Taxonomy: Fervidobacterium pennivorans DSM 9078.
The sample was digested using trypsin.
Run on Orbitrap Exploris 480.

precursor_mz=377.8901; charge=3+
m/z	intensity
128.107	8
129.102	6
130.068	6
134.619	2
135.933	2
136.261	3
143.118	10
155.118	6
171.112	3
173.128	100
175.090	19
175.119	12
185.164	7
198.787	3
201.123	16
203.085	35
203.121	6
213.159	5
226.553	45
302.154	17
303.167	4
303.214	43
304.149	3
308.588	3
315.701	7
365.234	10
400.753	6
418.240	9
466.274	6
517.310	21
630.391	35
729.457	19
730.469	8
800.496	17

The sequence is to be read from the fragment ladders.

The 3+ precursor at m/z 377.8901 corresponds to a neutral mass of 1130.648 Da.

The y ladder begins at 19.018 (water plus a proton) and is read from the C-terminus:
y1 175.119: +156.101 = R
y2 303.214: +128.095 = K
y3 418.240: +115.026 = D
y4 517.310: +99.070 = V
y5 630.391: +113.081 = L/I
y6 729.457: +99.066 = V
y7 800.496: +71.039 = A
Gap between the last y ion and the whole peptide (MH+): 331.16 = an unresolved gap

That gives <331.16>AVLVDKR; these steps do not settle the rest. Any L could be I.

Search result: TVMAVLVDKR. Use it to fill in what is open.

Gap 331.16 -> TVM (331.157)
Calculated mass 1130.648 Da; observed 1130.648 Da.

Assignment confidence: 99%
Fragment annotation:
175.119	y1 +R
303.214	y2 +K
418.240	y3 +D
517.310	y4 +V
630.391	y5 +L
315.701	y5^2
729.457	y6 +V
365.234	y6^2
800.496	y7 +A
400.753	y7^2
466.274	y8^2 +M
201.123	b2 +TV
173.128	a2
143.118	int AV-28
171.112	int AV
175.090	int MA-28
185.164	int VL-28
203.085	int MA
213.159	int VL
302.154	int VMA